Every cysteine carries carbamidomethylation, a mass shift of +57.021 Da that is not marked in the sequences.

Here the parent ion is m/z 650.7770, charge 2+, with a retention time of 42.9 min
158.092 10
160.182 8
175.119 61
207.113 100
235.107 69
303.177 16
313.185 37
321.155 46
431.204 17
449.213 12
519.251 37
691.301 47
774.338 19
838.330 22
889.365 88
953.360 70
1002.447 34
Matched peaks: 175.119 (y1 +R), 303.177 (y3 +GA), 519.251 (y5 +SE), 691.301 (y7 +GD), 838.330 (y8 +M[+15.9949]), 953.360 (y9 +D), 235.107 (b2 +AY), 158.092 (y1-17), 774.338 (y8-64), 889.365 (y9-64), 1002.447 (y10-64), 207.113 (a2)
Assignment: AYIDM[+15.9949]GDSEGAR
P(correct): 99%
Also possible: none in contention
PTMs: oxidation on M5
Cleavages seen: 7 of 11
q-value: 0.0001
Species: Pseudomonas aeruginosa

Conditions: The sample material stems from Pseudomonas aeruginosa PAO1. Conditions of this sample: material: cells; medium: M9 minimal medium; time: 16 h (mid-log phase). The protease here was trypsin. MS instrument: Q Exactive.